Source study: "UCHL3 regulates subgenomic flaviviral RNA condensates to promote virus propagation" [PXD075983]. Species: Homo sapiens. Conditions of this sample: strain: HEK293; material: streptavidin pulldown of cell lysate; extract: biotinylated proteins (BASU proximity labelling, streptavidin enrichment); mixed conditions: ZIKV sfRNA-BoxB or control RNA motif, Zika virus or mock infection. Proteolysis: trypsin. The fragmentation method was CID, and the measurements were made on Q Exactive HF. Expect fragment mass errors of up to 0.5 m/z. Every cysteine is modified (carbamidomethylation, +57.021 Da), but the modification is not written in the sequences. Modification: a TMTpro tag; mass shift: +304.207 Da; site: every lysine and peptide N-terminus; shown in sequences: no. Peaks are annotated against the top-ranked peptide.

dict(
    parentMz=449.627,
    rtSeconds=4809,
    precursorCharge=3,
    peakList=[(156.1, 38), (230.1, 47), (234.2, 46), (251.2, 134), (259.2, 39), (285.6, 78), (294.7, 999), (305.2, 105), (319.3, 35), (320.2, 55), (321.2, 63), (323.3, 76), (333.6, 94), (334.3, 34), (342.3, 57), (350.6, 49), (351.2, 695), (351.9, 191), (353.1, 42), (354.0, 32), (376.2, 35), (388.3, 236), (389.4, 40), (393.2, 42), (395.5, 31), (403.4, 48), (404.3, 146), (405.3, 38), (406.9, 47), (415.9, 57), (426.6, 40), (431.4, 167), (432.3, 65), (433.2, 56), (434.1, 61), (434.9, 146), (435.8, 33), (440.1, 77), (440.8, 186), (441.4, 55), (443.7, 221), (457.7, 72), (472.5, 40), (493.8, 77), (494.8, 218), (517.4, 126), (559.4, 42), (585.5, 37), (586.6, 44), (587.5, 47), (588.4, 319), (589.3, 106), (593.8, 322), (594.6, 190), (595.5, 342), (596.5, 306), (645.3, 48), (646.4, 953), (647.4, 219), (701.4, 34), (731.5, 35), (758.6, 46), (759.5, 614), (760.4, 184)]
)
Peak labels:
294.7 → b3 2+
351.9 → b4 2+
404.3 → b1
405.3 → b1 isotope
415.9 → y5 2+
443.7 → parent-H2O 3+
472.5 → y6 2+
517.4 → b2
588.4 → b3
589.3 → b3 isotope
645.3 → y3
759.5 → y4
760.4 → y4 isotope
Candidates, best first:
- VIANPPK	85%
Modifications: only the fixed ones
Elemental formula: C50[13C]14H109N11[15N]4O15
Theoretical neutral mass: 1345.8579 Da
Bond coverage: 4 of 6
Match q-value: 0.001
Protein's organism: Homo sapiens
Neutral mass: 1345.859 Da